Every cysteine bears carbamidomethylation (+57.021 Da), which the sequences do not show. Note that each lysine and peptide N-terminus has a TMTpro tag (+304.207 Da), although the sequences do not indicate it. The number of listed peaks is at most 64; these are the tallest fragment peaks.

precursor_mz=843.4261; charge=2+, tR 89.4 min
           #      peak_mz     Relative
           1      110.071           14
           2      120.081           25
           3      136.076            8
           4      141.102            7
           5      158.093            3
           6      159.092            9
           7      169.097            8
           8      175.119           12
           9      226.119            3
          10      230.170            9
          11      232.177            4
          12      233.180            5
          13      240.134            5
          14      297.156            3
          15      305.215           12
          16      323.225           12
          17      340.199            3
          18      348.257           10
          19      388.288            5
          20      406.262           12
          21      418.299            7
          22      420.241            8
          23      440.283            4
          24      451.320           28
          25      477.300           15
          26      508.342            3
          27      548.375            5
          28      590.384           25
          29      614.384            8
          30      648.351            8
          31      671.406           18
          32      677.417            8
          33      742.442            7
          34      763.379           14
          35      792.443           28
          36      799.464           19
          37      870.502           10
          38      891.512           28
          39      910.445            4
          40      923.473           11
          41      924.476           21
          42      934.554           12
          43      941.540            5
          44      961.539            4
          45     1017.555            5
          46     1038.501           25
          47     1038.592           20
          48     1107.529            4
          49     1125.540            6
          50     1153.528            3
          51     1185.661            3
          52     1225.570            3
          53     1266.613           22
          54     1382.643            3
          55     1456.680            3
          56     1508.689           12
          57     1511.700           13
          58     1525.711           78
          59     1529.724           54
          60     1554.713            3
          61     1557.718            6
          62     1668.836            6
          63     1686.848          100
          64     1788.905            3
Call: DLDDFQSWLSR
Match probability: 0.99
Chemical formula: C69[13C]7H113N17[15N]2O24
Explained intensity: 20%
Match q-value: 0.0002
Protein match: Spectrin beta chain (Sptbn1, A6JQC5)
Precursor neutral mass: 1684.838 Da
Order taken from the database: W8-S10
Matched peaks: 120.081 -> imm. F, 158.093 -> y1-NH3, 159.092 -> imm. W, 175.119 -> y1, 305.215 -> whole tag, 420.241 -> b1, 648.351 -> b3, 763.379 -> b4, 910.445 -> b5, 923.473 -> y7, 1038.501 -> b6, 1107.529 -> b7-H2O, 1125.540 -> b7, 1153.528 -> y9, 1266.613 -> y10

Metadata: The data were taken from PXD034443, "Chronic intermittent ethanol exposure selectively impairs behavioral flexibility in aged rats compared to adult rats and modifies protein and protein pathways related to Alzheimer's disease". The specimen is from Rattus norvegicus. Conditions of this sample: material: hippocampus; time: aged (70 weeks old at start); tmt mix: ethanol gavage and water gavage rats; fraction: 4. Digestion of the proteins employed trypsin. MS used: Q Exactive HF.